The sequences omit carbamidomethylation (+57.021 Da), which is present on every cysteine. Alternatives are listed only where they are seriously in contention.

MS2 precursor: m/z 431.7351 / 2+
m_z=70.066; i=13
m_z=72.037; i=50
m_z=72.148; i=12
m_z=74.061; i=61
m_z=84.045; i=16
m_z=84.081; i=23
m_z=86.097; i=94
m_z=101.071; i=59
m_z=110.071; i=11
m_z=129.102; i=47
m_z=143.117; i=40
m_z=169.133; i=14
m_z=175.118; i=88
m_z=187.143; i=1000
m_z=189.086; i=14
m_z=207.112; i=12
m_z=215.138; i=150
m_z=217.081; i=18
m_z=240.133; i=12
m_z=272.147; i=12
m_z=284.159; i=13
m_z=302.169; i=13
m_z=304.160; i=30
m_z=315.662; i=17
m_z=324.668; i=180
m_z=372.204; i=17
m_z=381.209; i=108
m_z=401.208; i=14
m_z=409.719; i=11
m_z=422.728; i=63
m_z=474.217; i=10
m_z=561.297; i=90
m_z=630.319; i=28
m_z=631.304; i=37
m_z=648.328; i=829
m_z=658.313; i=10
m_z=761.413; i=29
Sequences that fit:
* TLSEKER, probability 98%
Chemical formula: C35H63N11O14
Monoisotopic mass: 861.4556 Da
Matched intensity: 91%
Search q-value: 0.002
Measured neutral mass: 861.456 Da
Residues whose order the peaks leave open: E4-K5
Labelled peaks: 74.061: a1, 84.045: imm E-18, 84.081: imm K-17, 86.097: imm L/I, 175.118: y1, 187.143: a2, 189.086: int SE-28, 215.138: b2, 217.081: int SE, 272.147: y4-18^2, 284.159: b3-18, 302.169: b3, 304.160: y2, 315.662: y5-18^2, 324.668: y5^2, 372.204: y6-18^2, 381.209: y6^2, 422.728: precursor-18^2, 474.217: int SEKE, 561.297: y4, 630.319: y5-18, 631.304: y5-17, 648.328: y5, 761.413: y6

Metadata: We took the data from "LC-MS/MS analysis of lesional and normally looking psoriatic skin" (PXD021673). Organism of origin: Homo sapiens. Conditions of this sample: material: healthy skin; clinical group: healthy volunteer. Enzymatic digestion was performed using trypsin. Mass spectrometer: Q Exactive. Fragmentation method: HCD.